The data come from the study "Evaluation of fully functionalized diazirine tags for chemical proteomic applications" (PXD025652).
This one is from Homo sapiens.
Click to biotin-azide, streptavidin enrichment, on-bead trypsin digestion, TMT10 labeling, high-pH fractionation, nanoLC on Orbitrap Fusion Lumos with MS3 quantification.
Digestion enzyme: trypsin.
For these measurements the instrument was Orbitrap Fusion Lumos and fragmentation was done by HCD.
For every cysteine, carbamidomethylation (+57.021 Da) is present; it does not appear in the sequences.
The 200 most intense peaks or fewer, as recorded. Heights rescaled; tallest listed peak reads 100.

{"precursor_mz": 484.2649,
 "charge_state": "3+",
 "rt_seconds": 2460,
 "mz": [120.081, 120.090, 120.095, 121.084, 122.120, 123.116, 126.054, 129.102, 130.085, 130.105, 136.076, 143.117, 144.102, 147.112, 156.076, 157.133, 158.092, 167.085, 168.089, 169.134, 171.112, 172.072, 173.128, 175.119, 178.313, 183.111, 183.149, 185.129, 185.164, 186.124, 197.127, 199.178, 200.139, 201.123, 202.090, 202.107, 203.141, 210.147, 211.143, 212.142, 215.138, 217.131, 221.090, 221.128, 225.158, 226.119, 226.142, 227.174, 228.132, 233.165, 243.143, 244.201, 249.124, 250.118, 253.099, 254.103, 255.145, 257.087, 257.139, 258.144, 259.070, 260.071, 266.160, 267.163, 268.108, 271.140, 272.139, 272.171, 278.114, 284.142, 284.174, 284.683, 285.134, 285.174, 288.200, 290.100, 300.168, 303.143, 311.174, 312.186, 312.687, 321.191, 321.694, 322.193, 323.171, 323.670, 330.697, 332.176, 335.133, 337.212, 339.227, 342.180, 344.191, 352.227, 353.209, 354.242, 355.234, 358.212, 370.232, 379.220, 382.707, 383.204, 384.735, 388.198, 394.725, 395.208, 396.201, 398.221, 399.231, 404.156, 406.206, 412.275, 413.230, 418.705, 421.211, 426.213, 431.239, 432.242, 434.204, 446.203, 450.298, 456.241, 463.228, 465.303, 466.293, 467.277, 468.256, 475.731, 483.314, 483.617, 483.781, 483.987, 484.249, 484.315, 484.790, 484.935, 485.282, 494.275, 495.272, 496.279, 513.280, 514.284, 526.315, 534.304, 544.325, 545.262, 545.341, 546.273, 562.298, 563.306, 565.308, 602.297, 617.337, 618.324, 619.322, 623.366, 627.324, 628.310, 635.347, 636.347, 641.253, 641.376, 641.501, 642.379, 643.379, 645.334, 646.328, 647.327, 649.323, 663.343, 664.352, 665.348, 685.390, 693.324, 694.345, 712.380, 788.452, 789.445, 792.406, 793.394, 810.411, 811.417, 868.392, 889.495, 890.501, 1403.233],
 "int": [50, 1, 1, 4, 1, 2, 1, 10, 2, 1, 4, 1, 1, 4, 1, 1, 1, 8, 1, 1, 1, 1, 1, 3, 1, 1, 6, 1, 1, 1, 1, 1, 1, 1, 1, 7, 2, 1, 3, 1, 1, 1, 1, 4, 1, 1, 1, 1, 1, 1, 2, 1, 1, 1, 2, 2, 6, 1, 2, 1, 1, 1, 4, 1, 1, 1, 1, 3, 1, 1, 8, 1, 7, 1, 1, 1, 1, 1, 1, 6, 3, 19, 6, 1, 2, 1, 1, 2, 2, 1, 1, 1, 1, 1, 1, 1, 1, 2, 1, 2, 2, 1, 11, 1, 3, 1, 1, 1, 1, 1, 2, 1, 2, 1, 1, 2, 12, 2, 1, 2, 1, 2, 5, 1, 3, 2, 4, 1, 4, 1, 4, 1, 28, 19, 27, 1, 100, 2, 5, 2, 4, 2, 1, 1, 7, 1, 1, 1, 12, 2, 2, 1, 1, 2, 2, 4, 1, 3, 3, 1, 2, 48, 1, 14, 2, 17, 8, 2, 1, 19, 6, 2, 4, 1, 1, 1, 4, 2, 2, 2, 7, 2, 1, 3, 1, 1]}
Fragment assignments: [(147.11, "y1"), (284.17, "y2"), (431.24, "y3"), (544.33, "y4"), (641.38, "y5"), (321.19, "y5^2"), (788.45, "y6"), (394.73, "y6^2"), (889.50, "y7"), (243.14, "b2"), (406.21, "b3"), (463.23, "b4"), (562.30, "b5"), (663.34, "b6"), (332.18, "b6^2"), (810.41, "b7"), (129.10, "y1-H2O"), (130.09, "y1-NH3"), (266.16, "y2-H2O"), (413.23, "y3-H2O"), (526.32, "y4-H2O"), (226.12, "b2-NH3"), (388.20, "b3-H2O"), (446.20, "b4-NH3"), (645.33, "b6-H2O"), (323.17, "b6-H2O^2"), (792.41, "b7-H2O"), (793.39, "b7-NH3"), (534.30, "a5"), (635.35, "a6"), (173.13, "int. VT-CO"), (183.11, "int. VT-H2O"), (183.15, "int. PI-CO"), (201.12, "int. VT"), (211.14, "int. PI"), (221.09, "int. YG"), (221.13, "int. TF-CO"), (249.12, "int. TF"), (250.12, "int. NY-CO"), (257.14, "int. FH-CO"), (258.14, "int. GVT"), (278.11, "int. NY"), (285.13, "int. FH"), (335.13, "int. NYG"), (358.21, "int. FPI"), (434.20, "int. NYGV"), (495.27, "int. PIFH"), (120.08, "immonium F"), (136.08, "immonium Y"), (121.08, "immonium F+i"), (130.11, "y1-H2O+i"), (267.16, "y2-H2O+i"), (321.69, "y5^2+i"), (322.19, "y5^2+2i"), (323.67, "b6-H2O^2+i"), (432.24, "y3+i"), (496.28, "int. PIFH+i"), (563.31, "b5+i"), (636.35, "a6+i"), (642.38, "y5+i"), (643.38, "y5+2i"), (664.35, "b6+i"), (811.42, "b7+i"), (890.50, "y7+i")]
Best hit: KNYGVTFPIFHK - high, 99%
Formula: C71H103N17O16 | Calculated mass: 1449.7769 Da | Matched intensity: 48% | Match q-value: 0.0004 | From protein: Probable glutathione peroxidase 8 (GPX8, Q8TED1) | Location: 128-139 | Protein's organism: Homo sapiens | Observed mass: 1449.773 Da